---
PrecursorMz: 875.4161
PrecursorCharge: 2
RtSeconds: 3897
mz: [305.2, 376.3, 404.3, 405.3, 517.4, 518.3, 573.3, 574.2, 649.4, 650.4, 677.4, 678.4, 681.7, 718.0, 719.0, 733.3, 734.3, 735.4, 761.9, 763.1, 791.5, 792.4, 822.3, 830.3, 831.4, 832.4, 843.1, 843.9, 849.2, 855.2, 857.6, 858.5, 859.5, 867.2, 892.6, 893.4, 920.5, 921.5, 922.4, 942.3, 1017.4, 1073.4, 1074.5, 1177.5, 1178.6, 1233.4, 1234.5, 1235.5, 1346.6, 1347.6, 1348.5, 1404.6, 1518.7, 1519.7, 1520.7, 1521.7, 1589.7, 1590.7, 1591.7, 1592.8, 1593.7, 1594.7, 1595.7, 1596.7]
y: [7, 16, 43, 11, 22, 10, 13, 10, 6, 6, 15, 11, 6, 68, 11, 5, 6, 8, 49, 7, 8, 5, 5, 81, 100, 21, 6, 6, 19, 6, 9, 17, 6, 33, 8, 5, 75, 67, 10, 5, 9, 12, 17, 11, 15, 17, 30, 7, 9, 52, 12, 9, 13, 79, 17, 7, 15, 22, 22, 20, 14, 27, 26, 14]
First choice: (+304.21)-VLC(+57.02)GGEPC(+57.02)PEN(+0.98)GR (medium)
Peak identities:
| m/z | ion |
|---|---|
| 830.3 | y7 |
| 920.5 | b6 |
| 404.3 | b1 |
| 517.4 | b2 |
| 1233.4 | y11 |
| 376.3 | a1 |
| 677.4 | b3 |
| 1518.7 | b11 |
| 573.3 | y5 |
| 1073.4 | y10 |
| 1177.5 | b8 |
| 405.3 | b1 isotope |
| 518.3 | b2 isotope |
| 1017.4 | b7 |
| 1346.6 | y12 |
| 892.6 | a6 |
| 791.5 | b5 |
| 734.3 | b4 |
| 649.4 | a3 |
| 942.3 | y8-NH3 |
| 733.3 | y6 |

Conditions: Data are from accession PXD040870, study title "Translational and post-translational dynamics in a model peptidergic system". The sample under study is from Rattus norvegicus. Sample conditions: strain: Sprague Dawley; material: supraoptic nucleus (neuronal cell bodies); group: treatments mixed within TMT plex: control and 48 h water deprivation; fraction: 13. Protease used: trypsin. Acquired on Orbitrap Fusion Lumos with CID. Fragment masses are of low resolution, good to about 0.5 m/z.